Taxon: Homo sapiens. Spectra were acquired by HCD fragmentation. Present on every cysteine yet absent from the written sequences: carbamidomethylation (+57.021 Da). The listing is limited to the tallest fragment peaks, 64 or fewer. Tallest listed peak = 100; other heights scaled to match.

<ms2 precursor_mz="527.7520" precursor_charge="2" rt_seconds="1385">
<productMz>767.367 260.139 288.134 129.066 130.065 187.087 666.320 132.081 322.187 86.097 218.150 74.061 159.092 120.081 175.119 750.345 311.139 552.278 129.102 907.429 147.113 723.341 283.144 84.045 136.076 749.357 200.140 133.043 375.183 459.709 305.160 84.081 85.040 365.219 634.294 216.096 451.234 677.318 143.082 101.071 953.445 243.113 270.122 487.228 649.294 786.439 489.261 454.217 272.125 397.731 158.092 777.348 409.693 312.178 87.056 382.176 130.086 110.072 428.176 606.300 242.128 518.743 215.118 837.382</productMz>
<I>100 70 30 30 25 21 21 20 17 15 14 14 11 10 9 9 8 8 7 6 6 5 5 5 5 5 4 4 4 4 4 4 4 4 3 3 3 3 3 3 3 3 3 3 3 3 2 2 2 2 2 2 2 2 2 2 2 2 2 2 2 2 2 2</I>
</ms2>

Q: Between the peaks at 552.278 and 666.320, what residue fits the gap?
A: The gap amounts to 114.042; the matching residue is asparagine (N) at residue mass 114.043.

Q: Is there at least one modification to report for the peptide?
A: No, none.

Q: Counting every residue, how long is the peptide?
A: Peptide length = 8 residues.

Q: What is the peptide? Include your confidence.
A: TWTNTEFR, 99%

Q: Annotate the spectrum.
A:
ion	m/z
y6	767.367
a2	260.139
b2	288.134
y5	666.320
y2	322.187
a1	74.061
imm W	159.092
imm F	120.081
y1	175.119
y6-NH3	750.345
y4	552.278
imm E-H2O	84.045
y6-H2O	749.357
y6-H2O++	375.183
y2-NH3	305.160
TN internal	216.096
y3	451.234
y7	953.445
b2-H2O	270.122
y5-NH3	649.294
y1-NH3	158.092
imm N	87.056
precursor-H2O++	518.743

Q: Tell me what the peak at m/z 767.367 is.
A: The ion y6 gives the peak at m/z 767.367; it corresponds to the last 6 residues (TNTEFR), charge 1+.

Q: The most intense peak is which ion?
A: You are looking at y6 at m/z 767.367, which corresponds to the last 6 residues (TNTEFR), charge 1+.